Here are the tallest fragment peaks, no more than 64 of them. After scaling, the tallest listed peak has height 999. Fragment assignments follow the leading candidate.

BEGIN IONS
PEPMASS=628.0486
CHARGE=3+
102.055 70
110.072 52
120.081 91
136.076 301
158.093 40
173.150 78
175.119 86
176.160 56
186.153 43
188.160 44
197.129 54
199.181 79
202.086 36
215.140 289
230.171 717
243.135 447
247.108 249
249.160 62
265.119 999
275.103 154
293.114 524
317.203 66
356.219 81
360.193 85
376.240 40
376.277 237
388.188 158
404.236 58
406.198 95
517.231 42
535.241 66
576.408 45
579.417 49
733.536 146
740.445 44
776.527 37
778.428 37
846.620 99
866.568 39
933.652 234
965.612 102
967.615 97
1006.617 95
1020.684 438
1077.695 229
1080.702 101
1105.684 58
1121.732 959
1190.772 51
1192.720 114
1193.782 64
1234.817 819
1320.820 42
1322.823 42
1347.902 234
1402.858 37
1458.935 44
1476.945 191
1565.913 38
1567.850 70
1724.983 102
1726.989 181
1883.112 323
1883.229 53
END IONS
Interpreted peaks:
y1 +K(tmt) 376.277
y2 +K(tmt) 733.536
y3 +I 846.620
y4 +S 933.652
y5 +S 1020.684
y6 +T 1121.732
y7 +I 1234.817
y8 +I 1347.902
y9 +E 1476.945
b2 +EY 293.114
b3 +I 406.198
b4 +E 535.241
y9-H2O 1458.935
b2-H2O 275.103
b3-H2O 388.188
b4-H2O 517.231
a1 102.055
a2 265.119
internal IT-H2O 197.129
internal IT 215.140
internal IE 243.135
internal IEI 356.219
Y immonium 136.076
cleaved tag 230.171
Putative peptide: EYIEIITSSIK(tmt)K(tmt) 99%
Molecular formula: C81[13C]8H150N16[15N]2O25 | Precursor error: +0.6 ppm | Matched intensity: 70% | Backbone bonds with an ion: 10 of 11 | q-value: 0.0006 | Source protein: Protein BRICK1 (BRK1, Q8WUW1)

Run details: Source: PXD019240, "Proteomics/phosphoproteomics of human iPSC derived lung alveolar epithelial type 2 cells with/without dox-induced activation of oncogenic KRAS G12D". This one is from Homo sapiens. The sample: strain: iPSC line with NKX2-1 GFP and SFTPC tdTomato reporters; material: iPSC-derived alveolar epithelial type 2 cells; genotype: doxycycline-inducible KRAS G12D in AAVS1; extract: whole proteome; tmt mix: doxycycline vs vehicle. The protease here was trypsin. Spectrometer: Q Exactive HF-X. The software merged each recognised isotope cluster into one peak at charge 1.